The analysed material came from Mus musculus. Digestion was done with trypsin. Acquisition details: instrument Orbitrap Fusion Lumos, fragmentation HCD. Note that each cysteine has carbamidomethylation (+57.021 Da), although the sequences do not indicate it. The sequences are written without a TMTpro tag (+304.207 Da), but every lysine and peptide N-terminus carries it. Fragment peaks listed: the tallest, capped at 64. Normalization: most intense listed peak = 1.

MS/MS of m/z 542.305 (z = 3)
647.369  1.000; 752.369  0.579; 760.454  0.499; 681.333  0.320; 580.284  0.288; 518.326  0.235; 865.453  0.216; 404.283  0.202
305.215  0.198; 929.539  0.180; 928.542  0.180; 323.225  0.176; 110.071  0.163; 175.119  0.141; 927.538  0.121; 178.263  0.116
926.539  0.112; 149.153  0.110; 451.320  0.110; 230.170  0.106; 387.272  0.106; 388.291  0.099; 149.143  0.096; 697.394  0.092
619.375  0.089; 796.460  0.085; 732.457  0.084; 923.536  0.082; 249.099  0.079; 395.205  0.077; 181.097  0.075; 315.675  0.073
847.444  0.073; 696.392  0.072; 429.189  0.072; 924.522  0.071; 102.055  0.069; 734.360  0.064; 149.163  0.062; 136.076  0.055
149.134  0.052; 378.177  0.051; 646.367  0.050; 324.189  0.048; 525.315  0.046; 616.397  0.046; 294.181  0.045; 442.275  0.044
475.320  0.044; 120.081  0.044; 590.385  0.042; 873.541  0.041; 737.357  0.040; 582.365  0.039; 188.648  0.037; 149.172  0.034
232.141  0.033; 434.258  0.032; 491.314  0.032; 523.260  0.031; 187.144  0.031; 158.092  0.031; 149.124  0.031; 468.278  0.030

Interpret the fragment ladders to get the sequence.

A neutral mass of 1623.893 Da follows from the precursor at m/z 542.305 with charge 3+.

y fragments, read from the C-terminus, starting with one water and one proton (19.018):
y1 175.119: +156.101 = R
y2 232.141: +57.022 = G
y3 395.205: +163.064 = Y
y4 523.260: +128.055 = Q
y5 580.284: +57.024 = G
y6 681.333: +101.049 = T
y7 752.369: +71.036 = A
y8 865.453: +113.084 = L/I
Interval from the last y ion to the full peptide (MH+): 759.45 = a gap, left open

The b series goes from the N-terminus, and its starting value is a proton (1.007):
b1 404.283: +403.276 = V with the terminal +304.21
b2 518.326: +114.043 = N
b3 647.369: +129.043 = E
b4 760.454: +113.085 = L/I
b5 873.541: +113.087 = L/I

The peptide that matches is VNELIATGQYGR, with a calculated mass of 1623.891 Da. The steps do not tell L from I, so the letters chosen there are not shown by the ladders.

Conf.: confident
Assignments: 647.369 [b3], 752.369 [y7], 760.454 [b4], 681.333 [y6], 580.284 [y5], 518.326 [b2], 865.453 [y8], 404.283 [b1], 305.215 [tag ion], 175.119 [y1], 619.375 [a3], 732.457 [a4], 395.205 [y3], 847.444 [y8-H2O], 102.055 [imm E], 734.360 [y7-H2O], 136.076 [imm Y], 378.177 [y3-NH3], 873.541 [b5], 232.141 [y2], 523.260 [y4], 158.092 [y1-NH3]